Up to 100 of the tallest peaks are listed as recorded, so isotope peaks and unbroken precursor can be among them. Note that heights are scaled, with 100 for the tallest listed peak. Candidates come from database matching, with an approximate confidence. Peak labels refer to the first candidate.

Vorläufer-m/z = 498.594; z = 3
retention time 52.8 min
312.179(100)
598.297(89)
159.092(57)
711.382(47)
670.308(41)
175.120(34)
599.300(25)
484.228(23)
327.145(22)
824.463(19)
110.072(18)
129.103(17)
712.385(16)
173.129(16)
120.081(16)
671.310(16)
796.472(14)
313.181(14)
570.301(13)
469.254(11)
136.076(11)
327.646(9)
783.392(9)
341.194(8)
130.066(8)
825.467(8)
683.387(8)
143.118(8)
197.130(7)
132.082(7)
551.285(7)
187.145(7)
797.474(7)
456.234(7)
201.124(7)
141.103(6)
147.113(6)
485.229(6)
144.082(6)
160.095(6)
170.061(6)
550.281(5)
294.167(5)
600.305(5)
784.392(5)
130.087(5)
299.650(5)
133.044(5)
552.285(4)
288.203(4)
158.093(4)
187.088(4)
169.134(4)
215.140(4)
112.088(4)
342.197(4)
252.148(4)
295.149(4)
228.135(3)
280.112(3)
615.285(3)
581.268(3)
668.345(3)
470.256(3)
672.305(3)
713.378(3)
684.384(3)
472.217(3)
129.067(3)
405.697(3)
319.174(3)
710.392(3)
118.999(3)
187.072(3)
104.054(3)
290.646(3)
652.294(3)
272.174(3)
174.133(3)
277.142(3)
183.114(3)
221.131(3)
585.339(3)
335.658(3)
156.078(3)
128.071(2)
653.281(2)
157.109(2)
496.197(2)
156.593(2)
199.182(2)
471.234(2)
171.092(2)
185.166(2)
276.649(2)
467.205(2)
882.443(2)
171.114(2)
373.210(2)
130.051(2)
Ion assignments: y(1) +R at 175.12, y(2) +H at 312.18, y(2)++ at 156.59, y(4) +GD at 484.23, y(5) +W at 670.31, y(5)++ at 335.66, y(6) +I at 783.39, b(1) +[+27.9949]-V at 128.07, b(3) +GR at 341.19, b(4) +Q at 469.25, b(5) +E at 598.30, b(5)++ at 299.65, b(6) +I at 711.38, b(7) +I at 824.46, y(1)-H2O at 157.11, y(1)-NH3 at 158.09, y(2)-H2O at 294.17, y(2)-NH3 at 295.15, y(4)-NH3 at 467.21, y(5)-H2O at 652.29, y(5)-NH3 at 653.28, y(5)-NH3++ at 327.15, b(5)-NH3 at 581.27, b(5)-H2O++ at 290.65, a(5) at 570.30, a(6) at 683.39, a(7) at 796.47, int. GRQE at 471.23, int. IWGD at 472.22, int. WGDH at 496.20, imm(H) at 110.07, imm(R-NH3) at 112.09, imm(W) at 159.09, imm(W) isotope at 160.10, y(2) isotope at 313.18, y(5)-NH3++ isotope at 327.65, b(3) isotope at 342.20, b(4) isotope at 470.26, y(4) isotope at 485.23, b(5) isotope at 599.30, b(5) 2nd isotope at 600.31, y(5) isotope at 671.31, a(6) isotope at 684.38, b(6) isotope at 712.39, y(6) isotope at 784.39, a(7) isotope at 797.47, b(7) isotope at 825.47
Best hit: [+27.9949]-VGRQEIIWGDHR
ID confidence: 0.85
Alternative assignments: something else (confidence 0.15)
Modified residues: formylation on the N-terminus | Formula: C65H100N22O19 | Matched intensity: 73% | Cleavages seen: 9 of 11 | Order not fixed by the main ion series: G2-R3, G9-D10

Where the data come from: Species listed for the study: Candidatus Kuenenia stuttgartensis and Candidatus Brocadia sapporoensis. Conditions of this sample: material: enrichment culture biomass. The peptides result from digestion with trypsin. Note that the data were acquired on Q Exactive with HCD fragmentation.